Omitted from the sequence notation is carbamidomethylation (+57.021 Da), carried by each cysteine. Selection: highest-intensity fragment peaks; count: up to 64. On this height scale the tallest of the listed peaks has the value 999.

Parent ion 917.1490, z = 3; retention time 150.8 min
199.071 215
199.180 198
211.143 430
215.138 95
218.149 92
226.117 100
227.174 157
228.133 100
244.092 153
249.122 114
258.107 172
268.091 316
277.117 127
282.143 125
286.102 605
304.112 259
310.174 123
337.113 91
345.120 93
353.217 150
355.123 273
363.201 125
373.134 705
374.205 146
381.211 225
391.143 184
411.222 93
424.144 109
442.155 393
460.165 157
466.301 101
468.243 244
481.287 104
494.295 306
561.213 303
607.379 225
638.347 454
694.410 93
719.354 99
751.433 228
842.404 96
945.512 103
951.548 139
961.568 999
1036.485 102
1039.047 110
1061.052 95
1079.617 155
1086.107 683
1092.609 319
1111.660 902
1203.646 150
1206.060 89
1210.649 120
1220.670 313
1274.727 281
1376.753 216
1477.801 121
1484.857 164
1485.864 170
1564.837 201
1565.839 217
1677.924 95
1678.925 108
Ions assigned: 310.174: y2 | 411.222: y3 | 468.243: y4 | 638.347: y6 | 751.433: y7 | 961.568: y9 | 481.287: y9^2+ | 1092.609: y10 | 1220.670: y11 | 1376.753: y13 | 1477.801: y14 | 1564.837: y15 | 1677.924: y16 | 1086.107: y21^2+ | 304.112: b3 | 391.143: b4 | 1203.646: y11-17 | 199.071: b2-18 | 286.102: b3-18 | 373.134: b4-18 | 460.165: b5-18 | 561.213: b6-18 | 199.180: internal-LL-28 | 211.143: internal-PL | 227.174: internal-LL | 228.133: internal-VQ | 282.143: internal-PPS | 381.211: internal-PPSV | 494.295: internal-PPSVL | 607.379: internal-PPSVLL | 1565.839: y15 M+1 | 1678.925: y16 M+1
Suggested sequence: (ac)-SSSSSTPPSVLLSTGVQMPLLGLGTYK
Probability: 99%
PTMs: acetylation on the N-terminus | Theoretical neutral mass: 2748.4255 Da | Mass error: -0.1 ppm | Share of listed intensity explained: 62% | Species: Sparus aurata

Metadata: The biological material was derived from Sparus aurata. The sample: material: skin mucus; treatment: hypoxia. Protein digestion was performed with trypsin. The spectra were recorded on Q Exactive.